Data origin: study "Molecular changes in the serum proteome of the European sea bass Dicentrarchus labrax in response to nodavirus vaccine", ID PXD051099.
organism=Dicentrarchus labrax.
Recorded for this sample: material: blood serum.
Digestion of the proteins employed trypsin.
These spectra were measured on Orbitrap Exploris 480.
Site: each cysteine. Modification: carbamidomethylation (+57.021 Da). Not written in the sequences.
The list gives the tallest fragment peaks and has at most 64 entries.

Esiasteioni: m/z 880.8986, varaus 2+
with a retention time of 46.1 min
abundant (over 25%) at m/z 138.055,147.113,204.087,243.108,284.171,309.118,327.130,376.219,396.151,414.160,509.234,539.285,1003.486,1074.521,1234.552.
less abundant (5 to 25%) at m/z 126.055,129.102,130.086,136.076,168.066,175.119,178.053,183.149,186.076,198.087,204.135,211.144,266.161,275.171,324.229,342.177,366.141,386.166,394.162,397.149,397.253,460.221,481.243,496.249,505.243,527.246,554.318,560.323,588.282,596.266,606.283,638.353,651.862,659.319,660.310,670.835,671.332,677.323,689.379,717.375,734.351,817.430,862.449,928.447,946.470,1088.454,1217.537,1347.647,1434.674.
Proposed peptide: (-17.03)-QSQSLCAGEQEYIHK [0.99]
PTMs: cyclisation to pyroglutamate on the N-terminus
Elemental formula: C74H113N21O27S
Theoretical neutral mass: 1759.7835 Da
Matched intensity: 51%
Bonds covered: 11 of 14
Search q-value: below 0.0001
From protein: PLA2c domain-containing protein (LOC127356989, A0A8C4P078)
Residues: 43-57
Species: Dicentrarchus labrax
Neutral mass: 1759.783 Da
Order not shown by the fragments: Q1-Q3, Q10-E11
What each peak is:
147.113 y_1
284.171 y_2
397.253 y_3
560.323 y_4
817.430 y_6
946.470 y_7
1003.486 y_8
1074.521 y_9
1234.552 y_10
1347.647 y_11
1434.674 y_12
327.130 b_3
414.160 b_4
527.246 b_5
129.102 y_1-H2O
130.086 y_1-NH3
266.161 y_2-H2O
928.447 y_7-H2O
1217.537 y_10-NH3
309.118 b_3-H2O
396.151 b_4-H2O
509.234 b_5-H2O
386.166 a_4
136.076 imm(Y)